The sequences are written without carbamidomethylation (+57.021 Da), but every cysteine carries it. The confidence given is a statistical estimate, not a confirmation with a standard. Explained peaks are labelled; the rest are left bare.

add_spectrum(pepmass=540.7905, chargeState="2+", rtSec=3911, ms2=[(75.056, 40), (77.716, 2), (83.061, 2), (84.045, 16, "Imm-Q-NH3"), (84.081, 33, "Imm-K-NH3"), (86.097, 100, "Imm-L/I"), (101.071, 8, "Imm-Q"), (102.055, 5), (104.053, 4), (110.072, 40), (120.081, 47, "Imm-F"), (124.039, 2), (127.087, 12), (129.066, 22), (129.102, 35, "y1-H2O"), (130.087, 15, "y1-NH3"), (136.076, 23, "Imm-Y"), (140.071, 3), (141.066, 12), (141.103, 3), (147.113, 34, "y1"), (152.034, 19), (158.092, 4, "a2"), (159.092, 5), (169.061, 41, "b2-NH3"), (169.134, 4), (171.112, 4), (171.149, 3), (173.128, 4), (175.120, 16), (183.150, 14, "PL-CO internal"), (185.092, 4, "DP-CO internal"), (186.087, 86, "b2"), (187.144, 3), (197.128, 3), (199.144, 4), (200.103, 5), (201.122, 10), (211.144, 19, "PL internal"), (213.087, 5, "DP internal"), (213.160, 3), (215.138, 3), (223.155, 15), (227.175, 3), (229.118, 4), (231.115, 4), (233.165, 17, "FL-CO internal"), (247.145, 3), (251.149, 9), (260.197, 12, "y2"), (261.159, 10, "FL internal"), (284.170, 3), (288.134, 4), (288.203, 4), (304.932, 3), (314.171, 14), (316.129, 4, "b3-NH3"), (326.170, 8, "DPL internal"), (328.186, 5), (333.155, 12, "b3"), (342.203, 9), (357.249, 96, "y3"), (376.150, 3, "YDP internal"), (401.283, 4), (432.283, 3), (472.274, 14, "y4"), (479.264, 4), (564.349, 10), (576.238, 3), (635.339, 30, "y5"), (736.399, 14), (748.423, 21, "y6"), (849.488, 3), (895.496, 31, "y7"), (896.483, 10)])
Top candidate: GQFLYDPLK
Confidence: 99%
Calculated mass: 1079.5651 Da | Share of listed intensity explained: 67% | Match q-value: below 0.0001 | Source protein: Proline dehydrogenase (DPMN_012428, A0A9D4N3E8) | Position in protein: 606-614 | Species: Dreissena polymorpha | Neutral mass: 1079.566 Da

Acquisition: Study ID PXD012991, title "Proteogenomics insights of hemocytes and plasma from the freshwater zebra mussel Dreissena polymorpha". Sample origin: Dreissena polymorpha. Protease used: trypsin. Spectrometer: Q Exactive.